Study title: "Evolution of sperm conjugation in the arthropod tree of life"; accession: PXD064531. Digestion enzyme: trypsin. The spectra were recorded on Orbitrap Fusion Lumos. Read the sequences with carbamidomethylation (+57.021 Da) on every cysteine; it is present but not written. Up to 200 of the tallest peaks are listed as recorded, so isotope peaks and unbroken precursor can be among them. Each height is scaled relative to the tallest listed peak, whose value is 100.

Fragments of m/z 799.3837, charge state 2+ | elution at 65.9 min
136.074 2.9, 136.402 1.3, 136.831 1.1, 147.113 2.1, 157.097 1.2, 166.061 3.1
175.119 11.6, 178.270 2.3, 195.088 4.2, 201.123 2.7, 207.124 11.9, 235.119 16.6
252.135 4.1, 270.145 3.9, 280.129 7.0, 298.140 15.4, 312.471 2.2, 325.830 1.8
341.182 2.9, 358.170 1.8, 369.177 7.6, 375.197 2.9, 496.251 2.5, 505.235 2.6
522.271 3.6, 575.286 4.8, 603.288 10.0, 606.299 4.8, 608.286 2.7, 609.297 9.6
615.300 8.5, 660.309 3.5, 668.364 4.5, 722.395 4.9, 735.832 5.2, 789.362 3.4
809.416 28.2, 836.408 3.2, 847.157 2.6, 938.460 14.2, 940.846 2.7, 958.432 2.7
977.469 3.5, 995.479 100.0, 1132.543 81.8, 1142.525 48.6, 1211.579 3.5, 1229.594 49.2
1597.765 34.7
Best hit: [-17.0265]-QSVAPHGESISFAER (0.99)
Modified residues: cyclisation to pyroglutamate on the N-terminus
Formula: C69H104N20O24
Mass error: -0.2 ppm
Share of listed intensity explained: 81%
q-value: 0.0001
Protein match: Mitochondrial dicarboxylate carrier (g.39000, A0A1B6FSR3)
Position in protein: 101-115
Order taken from the database: Q1-V3, S9-I10, A13-E14
What each peak is:
175.119,y1
195.088,int(HG)
201.123,int(SI)
207.124,int(PH-CO)
235.119,int(PH)
270.145,a3
280.129,b3-H2O
298.140,b3
341.182,a4
358.170,y3-NH3
369.177,b4
375.197,y3
505.235,y4-NH3
522.271,y4
603.288,b6
606.299,y11-H2O++
609.297,y5
615.300,y11++
660.309,b7
789.362,b8
809.416,y7
938.460,y8
977.469,y9-H2O
995.479,y9
1132.543,y10
1211.579,y11-H2O
1229.594,y11
1597.765,precursor